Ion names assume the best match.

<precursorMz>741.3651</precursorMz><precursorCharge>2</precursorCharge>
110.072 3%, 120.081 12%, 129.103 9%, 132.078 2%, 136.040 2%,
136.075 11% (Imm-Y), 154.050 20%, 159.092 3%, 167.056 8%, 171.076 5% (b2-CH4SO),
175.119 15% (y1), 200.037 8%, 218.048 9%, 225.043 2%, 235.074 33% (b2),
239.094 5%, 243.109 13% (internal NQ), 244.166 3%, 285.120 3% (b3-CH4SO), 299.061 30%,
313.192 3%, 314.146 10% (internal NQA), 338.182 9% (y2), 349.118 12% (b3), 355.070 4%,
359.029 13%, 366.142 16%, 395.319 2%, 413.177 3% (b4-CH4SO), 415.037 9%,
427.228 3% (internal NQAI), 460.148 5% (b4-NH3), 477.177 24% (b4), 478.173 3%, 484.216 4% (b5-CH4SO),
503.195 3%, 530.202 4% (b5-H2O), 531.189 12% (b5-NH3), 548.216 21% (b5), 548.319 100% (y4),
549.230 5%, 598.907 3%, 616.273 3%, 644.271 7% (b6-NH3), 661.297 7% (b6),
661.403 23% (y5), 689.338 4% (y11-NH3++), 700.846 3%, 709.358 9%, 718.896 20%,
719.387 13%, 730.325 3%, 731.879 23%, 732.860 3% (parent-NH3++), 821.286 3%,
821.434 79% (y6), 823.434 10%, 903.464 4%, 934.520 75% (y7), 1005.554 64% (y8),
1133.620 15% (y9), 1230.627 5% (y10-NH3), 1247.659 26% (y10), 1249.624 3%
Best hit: SM(ox)NQAIC(cam)IPLYR
Probability correct: 99%
Close rivals: -
Theoretical neutral mass: 1480.7167 Da
Precursor mass error: -0.7 ppm
Taxon: Homo sapiens

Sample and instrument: Sample origin: Homo sapiens. Recorded for this sample: strain: U2OS; treatment: hydroxyurea; time: 2 h; extract: His10-SUMO-2 conjugate purification (denaturing). The enzyme used for digestion was trypsin. Fragmentation = HCD.